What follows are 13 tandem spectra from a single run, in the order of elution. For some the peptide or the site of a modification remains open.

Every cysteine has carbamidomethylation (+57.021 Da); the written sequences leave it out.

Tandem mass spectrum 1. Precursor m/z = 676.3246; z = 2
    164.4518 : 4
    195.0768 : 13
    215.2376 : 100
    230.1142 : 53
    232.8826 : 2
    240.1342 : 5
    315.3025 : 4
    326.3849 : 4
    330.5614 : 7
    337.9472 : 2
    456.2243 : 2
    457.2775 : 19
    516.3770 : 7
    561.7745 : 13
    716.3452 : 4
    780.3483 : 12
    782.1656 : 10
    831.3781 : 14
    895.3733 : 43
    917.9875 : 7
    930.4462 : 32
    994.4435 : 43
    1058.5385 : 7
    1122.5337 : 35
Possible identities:
* TQKVDEEVM[Oxidation]EK [good, 90%]
Monoisotopic mass: 1350.6337 Da | Precursor mass error: +0.7 ppm | Neutral mass: 1350.635 Da | Residues whose order the peaks leave open: T1-Q2, E6-K11
Labelled peaks:
ion	m/z
y6+	780.3483
y7+	895.3733
y8+	994.4435
y9+	1122.5337
y9++	561.7745
b2+	230.1142
b4+	457.2775
y6-CH4SO+	716.3452
y7-CH4SO+	831.3781
y8-CH4SO+	930.4462
y9-CH4SO+	1058.5385
b8-H2O++	456.2243

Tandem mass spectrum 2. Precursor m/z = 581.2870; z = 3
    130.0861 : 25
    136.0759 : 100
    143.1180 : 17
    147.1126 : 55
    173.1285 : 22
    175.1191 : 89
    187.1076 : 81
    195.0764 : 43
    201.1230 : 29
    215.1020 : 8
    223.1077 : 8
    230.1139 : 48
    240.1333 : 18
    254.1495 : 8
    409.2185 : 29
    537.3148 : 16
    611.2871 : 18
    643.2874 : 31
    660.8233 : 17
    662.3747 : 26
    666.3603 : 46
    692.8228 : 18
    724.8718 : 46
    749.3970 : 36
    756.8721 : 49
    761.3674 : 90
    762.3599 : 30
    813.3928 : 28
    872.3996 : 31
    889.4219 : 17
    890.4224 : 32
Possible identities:
* TQKVDEEVM[Oxidation]EKFSR [firm, 99%]
Monoisotopic mass: 1740.8353 Da | Precursor mass error: +2.2 ppm | Neutral mass: 1740.839 Da | Residues whose order the peaks leave open: T1-Q2, D5-V8, F12-S13
Labelled peaks:
ion	m/z
y1+	175.1191
y3+	409.2185
y4+	537.3148
y5+	666.3603
y6+	813.3928
y10++	643.2874
y11++	692.8228
y12++	756.8721
b2+	230.1139
y6-CH4SO+	749.3970
y10-CH4SO++	611.2871
y11-CH4SO++	660.8233
y12-CH4SO++	724.8718

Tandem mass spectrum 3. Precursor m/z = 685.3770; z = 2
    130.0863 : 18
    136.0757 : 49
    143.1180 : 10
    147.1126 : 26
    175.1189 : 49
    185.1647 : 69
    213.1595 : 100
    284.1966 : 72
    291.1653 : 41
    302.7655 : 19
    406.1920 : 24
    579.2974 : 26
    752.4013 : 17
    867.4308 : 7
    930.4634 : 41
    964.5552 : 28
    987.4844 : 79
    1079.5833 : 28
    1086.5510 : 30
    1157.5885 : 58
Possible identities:
* VLAVGPGRVDDSGK [firm, 99%]
Monoisotopic mass: 1368.7361 Da | Precursor mass error: +2.4 ppm | Neutral mass: 1368.739 Da | Residues whose order the peaks leave open: V1-L2, P6-D10, S12-G13
Labelled peaks:
ion	m/z
y1+	147.1126
y3+	291.1653
y4+	406.1920
y9+	930.4634
y10+	987.4844
y11+	1086.5510
y12+	1157.5885
y12++	579.2974
b2+	213.1595
b3+	284.1966
b10+	964.5552
b11+	1079.5833
y1-NH3+	130.0863
a2+	185.1647

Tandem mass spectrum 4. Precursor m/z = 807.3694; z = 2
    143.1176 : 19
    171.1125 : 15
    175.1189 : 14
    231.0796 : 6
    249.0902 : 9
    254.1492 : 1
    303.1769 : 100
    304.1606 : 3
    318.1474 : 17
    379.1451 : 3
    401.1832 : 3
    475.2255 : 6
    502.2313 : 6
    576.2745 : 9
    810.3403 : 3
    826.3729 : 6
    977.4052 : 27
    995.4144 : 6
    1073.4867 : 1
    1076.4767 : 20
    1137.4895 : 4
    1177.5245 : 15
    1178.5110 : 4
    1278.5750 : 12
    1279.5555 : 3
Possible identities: unassigned
Neutral mass: 1612.724 Da

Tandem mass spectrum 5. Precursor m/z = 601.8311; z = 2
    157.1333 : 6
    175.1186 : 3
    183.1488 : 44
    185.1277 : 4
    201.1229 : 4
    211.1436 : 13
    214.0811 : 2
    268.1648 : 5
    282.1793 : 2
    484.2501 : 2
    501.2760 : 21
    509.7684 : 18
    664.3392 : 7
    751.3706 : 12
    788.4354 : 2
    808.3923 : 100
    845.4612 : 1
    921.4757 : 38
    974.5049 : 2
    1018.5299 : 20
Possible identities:
* IAPLGSYPQTR [firm, 99%]
Monoisotopic mass: 1201.6455 Da | Precursor mass error: +1.8 ppm | Neutral mass: 1201.648 Da | Residues whose order the peaks leave open: I1-A2, P8-T10
Labelled peaks:
ion	m/z
y1+	175.1186
y4+	501.2760
y5+	664.3392
y6+	751.3706
y7+	808.3923
y8+	921.4757
y9+	1018.5299
y9++	509.7684
b2+	185.1277
b3+	282.1793
y4-NH3+	484.2501
a2+	157.1333
int. PL-CO	183.1488
int. PL	211.1436
int. PLG	268.1648

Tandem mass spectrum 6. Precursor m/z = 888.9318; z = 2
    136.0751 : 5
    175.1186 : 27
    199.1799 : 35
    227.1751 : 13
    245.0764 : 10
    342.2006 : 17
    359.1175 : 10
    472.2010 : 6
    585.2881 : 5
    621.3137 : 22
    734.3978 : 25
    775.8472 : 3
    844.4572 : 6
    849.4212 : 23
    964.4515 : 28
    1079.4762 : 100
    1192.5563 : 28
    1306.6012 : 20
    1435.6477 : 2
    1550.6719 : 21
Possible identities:
* LLDENIDDDISCAKR [good, 90%]
Monoisotopic mass: 1775.8360 Da | Precursor mass error: +7.4 ppm | Neutral mass: 1775.849 Da | Residues whose order the peaks leave open: S11-K14
Labelled peaks:
ion	m/z
y1+	175.1186
y5+	621.3137
y6+	734.3978
y7+	849.4212
y8+	964.4515
y9+	1079.4762
y10+	1192.5563
y11+	1306.6012
y12+	1435.6477
y13+	1550.6719
y13++	775.8472
b2+	227.1751
b3+	342.2006
b5+	585.2881
a2+	199.1799
int. DE	245.0764
int. DEN	359.1175
int. LDEN	472.2010

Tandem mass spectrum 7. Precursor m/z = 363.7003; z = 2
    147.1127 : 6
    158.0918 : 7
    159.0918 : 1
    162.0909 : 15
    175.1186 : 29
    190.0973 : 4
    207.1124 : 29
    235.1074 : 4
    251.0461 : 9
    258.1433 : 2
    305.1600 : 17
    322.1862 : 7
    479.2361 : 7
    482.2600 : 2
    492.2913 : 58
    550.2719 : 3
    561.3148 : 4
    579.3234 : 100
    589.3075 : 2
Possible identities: unidentified
Neutral mass: 725.386 Da

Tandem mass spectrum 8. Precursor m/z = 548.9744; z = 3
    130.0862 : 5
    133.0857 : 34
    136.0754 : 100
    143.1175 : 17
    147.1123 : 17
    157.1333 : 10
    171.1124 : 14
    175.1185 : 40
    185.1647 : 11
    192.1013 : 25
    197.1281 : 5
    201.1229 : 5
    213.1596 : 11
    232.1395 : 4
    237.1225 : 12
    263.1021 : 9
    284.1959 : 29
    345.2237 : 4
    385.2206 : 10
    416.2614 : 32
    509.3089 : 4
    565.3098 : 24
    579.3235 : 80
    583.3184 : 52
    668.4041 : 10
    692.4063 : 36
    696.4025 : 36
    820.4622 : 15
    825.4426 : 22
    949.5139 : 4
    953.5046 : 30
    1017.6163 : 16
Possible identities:
* RDIPTIEQLYALGR [firm, 99%]
Monoisotopic mass: 1643.8995 Da | Precursor mass error: +1.1 ppm | Neutral mass: 1643.901 Da | Residues whose order the peaks leave open: R1-I3, P4-T5
Labelled peaks:
ion	m/z
y1+	175.1185
y2+	232.1395
y3+	345.2237
y4+	416.2614
y5+	579.3235
y6+	692.4063
y7+	820.4622
y8+	949.5139
b3+	385.2206
b5+	583.3184
b6+	696.4025
b7+	825.4426
b8+	953.5046
b5-H2O+	565.3098
a6+	668.4041
int. LG-CO	143.1175
int. LG	171.1124
Y immonium	136.0754

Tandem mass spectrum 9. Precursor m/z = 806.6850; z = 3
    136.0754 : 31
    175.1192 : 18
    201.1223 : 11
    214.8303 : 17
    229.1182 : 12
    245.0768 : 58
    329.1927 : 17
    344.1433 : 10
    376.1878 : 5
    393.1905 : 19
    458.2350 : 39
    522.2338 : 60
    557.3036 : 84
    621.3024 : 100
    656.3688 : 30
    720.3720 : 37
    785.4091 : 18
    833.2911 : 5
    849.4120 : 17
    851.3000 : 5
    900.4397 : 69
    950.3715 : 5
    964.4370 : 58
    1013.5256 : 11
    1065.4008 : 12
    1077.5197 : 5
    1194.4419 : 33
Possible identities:
* EGYEQDEVDEFLDEVVESMR [firm, 99%]
Monoisotopic mass: 2417.0217 Da | Precursor mass error: +4.8 ppm | Neutral mass: 2417.033 Da | Residues whose order the peaks leave open: E1-E7, S18-M19
Labelled peaks:
ion	m/z
y1+	175.1192
y3+	393.1905
y4+	522.2338
y5+	621.3024
y6+	720.3720
y7+	849.4120
y8+	964.4370
y9+	1077.5197
b7+	851.3000
b8+	950.3715
b9+	1065.4008
b10+	1194.4419
b7-H2O+	833.2911
int. EV-CO	201.1223
int. EV	229.1182
int. DE	245.0768
int. DEV	344.1433
int. FLD	376.1878
Y immonium	136.0754

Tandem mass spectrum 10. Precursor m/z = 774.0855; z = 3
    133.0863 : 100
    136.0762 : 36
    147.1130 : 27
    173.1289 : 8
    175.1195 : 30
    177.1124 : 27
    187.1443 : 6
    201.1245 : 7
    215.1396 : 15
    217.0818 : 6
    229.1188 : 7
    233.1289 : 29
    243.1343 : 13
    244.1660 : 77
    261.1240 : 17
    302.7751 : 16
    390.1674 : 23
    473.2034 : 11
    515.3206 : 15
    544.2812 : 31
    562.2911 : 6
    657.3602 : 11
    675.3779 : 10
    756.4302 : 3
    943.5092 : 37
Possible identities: none found
Neutral mass: 2319.235 Da

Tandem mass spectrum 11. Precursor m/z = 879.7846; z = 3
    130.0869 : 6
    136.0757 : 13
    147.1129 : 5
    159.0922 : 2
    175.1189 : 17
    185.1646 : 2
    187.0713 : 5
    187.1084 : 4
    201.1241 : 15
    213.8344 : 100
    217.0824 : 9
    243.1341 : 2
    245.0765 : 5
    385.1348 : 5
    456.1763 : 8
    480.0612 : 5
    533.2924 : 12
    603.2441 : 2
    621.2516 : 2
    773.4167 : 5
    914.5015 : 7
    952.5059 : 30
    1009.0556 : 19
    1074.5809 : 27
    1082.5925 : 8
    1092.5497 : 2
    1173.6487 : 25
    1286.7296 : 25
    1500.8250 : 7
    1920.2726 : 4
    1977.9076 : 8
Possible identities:
* TDADAFLGAFQDVLVENVTKGEAVK [good, 90%]
Monoisotopic mass: 2636.3334 Da | Precursor mass error: -0.5 ppm | Neutral mass: 2636.332 Da | Residues whose order the peaks leave open: T1-D2, A3-A5, G8-Q11, D12-V13, E16-V24
Labelled peaks:
ion	m/z
y1+	147.1129
y10+	1074.5809
y11+	1173.6487
y12+	1286.7296
y14+	1500.8250
y18++	952.5059
y19++	1009.0556
y20++	1082.5925
b2+	217.0824
b6+	621.2516
y1-NH3+	130.0869
b4-H2O+	385.1348
b5-H2O+	456.1763
b6-H2O+	603.2441
int. DA	187.0713
int. VT	201.1241

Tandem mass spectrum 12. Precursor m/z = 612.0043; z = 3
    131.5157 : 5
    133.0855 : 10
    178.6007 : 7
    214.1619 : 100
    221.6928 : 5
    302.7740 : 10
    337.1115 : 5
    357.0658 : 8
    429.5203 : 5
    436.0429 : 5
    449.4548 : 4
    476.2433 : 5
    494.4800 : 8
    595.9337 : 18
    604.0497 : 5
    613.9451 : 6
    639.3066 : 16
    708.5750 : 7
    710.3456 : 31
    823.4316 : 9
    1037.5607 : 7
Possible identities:
* QLVDELVTLLAYEATR [good, 90%]
Monoisotopic mass: 1832.9884 Da | Precursor mass error: +1.5 ppm | Neutral mass: 1832.991 Da | Residues whose order the peaks leave open: Q1-V7, T8-L9, E13-R16
Labelled peaks:
ion	m/z
y4+	476.2433
y5+	639.3066
y6+	710.3456
y7+	823.4316
y9+	1037.5607

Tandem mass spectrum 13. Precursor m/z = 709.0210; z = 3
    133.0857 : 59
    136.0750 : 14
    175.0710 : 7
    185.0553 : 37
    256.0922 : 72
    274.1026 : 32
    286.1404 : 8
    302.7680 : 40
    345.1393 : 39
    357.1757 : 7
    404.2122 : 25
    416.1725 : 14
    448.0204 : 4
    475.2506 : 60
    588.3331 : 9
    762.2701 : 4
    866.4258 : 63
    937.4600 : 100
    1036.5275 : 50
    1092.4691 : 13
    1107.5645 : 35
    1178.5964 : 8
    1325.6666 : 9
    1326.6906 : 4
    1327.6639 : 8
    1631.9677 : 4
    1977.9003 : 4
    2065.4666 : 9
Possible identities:
* DSAAAVDAVFAAVADYLAAGEK [firm, 99%]
Monoisotopic mass: 2124.0375 Da | Precursor mass error: +1.7 ppm | Neutral mass: 2124.041 Da | Residues whose order the peaks leave open: D1-A3, V6-V9, D15-Y16, A19-K22
Labelled peaks:
ion	m/z
y4+	404.2122
y5+	475.2506
y6+	588.3331
y8+	866.4258
y9+	937.4600
y10+	1036.5275
y11+	1107.5645
y12+	1178.5964
y13+	1325.6666
b3+	274.1026
b4+	345.1393
b5+	416.1725
b2-H2O+	185.0553
b3-H2O+	256.0922
a2+	175.0710
int. AVD	286.1404
int. AAVD	357.1757
Y immonium	136.0750

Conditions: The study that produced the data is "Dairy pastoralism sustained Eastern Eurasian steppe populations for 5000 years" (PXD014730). Recorded for this sample: organism: Homo sapiens (ancient); material: dental calculus; extract: demineralized, SP3 protein extraction. Cleavage enzyme: trypsin. Acquisition was done on Q Exactive.